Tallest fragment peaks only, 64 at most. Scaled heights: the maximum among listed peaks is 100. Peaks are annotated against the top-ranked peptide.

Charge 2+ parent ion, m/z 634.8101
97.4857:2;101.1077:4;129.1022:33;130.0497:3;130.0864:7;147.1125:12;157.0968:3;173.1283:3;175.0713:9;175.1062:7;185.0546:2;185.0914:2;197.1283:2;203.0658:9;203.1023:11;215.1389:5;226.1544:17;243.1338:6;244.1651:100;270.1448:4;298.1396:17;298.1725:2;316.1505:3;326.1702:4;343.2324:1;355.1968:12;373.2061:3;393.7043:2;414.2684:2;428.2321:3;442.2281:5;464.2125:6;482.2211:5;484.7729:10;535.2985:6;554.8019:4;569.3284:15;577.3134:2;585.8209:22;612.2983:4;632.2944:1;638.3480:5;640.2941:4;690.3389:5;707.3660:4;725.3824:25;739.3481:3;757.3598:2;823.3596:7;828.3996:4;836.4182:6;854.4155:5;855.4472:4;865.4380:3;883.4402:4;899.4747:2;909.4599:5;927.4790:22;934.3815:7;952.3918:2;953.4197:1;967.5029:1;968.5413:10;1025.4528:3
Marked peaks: {"147.1125": "y1 +K", "244.1651": "y2 +P", "343.2324": "y3 +V", "414.2684": "y4 +A", "203.1023": "b2 +TT", "1025.4528": "b9", "129.1022": "y1-H2O", "130.0864": "y1-NH3", "226.1544": "y2-H2O", "855.4472": "y8-H3PO4", "428.2321": "y8-H3PO4²⁺", "968.5413": "y9-H3PO4", "484.7729": "y9-H3PO4²⁺", "535.2985": "y10-H3PO4²⁺", "185.0914": "b2-H2O", "298.1725": "b3-H2O", "927.4790": "b9-H3PO4", "175.1062": "a2", "585.8209": "precursor-H3PO4²⁺", "197.1283": "int VP", "215.1389": "int TI", "101.1077": "Imm-K"}
First choice: TTIS[Phospho]DKEAVPK, probability 99%
Modifications: phosphorylation on S4 | Precursor error: -0.4 ppm | Explained intensity: 57% | Bonds covered: 5 of 10 | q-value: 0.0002

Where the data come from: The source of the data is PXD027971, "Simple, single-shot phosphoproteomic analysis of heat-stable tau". Organisms in this study: Macaca mulatta and Rattus norvegicus. Conditions of this sample: material: dorsolateral prefrontal cortex; time: 15.5 years of age; age group: young; extract: heat-stable fraction, TiO2 phosphopeptide enrichment. The peptides come from proteins digested with trypsin. The spectra were recorded on Q Exactive.